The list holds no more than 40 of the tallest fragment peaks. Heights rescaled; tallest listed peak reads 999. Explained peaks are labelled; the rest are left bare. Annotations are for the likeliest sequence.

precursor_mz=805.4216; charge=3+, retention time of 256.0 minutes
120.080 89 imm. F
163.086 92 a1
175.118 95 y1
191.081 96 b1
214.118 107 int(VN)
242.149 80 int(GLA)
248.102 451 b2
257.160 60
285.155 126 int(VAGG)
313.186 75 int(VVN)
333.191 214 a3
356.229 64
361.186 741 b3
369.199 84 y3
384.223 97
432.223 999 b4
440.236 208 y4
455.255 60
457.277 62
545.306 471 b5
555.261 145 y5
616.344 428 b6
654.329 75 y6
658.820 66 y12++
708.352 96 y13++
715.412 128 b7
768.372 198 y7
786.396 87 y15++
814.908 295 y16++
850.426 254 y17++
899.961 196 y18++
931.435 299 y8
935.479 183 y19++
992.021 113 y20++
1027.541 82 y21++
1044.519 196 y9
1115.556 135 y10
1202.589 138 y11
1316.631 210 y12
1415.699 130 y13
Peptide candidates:
1. [Carbamyl]-FGLALAVAGGVVNSALYNVDAGHR (very strong)
Mods: carbamylation on the N-terminus
Elemental formula: C107H168N32O32
Theoretical neutral mass: 2413.2502 Da
Share of listed intensity explained: 96%
Cleavages seen: 21 of 23
Source protein: Prohibitin 1 (PHB1, P35232)
Protein positions: 12-35
Species: Homo sapiens
Order not shown by the fragments: G10-V11, G22-H23

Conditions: The sample analysed here came from Homo sapiens. The sample: material: cell line; strain: 59M. Proteins were digested with trypsin. Precursors were fragmented using HCD.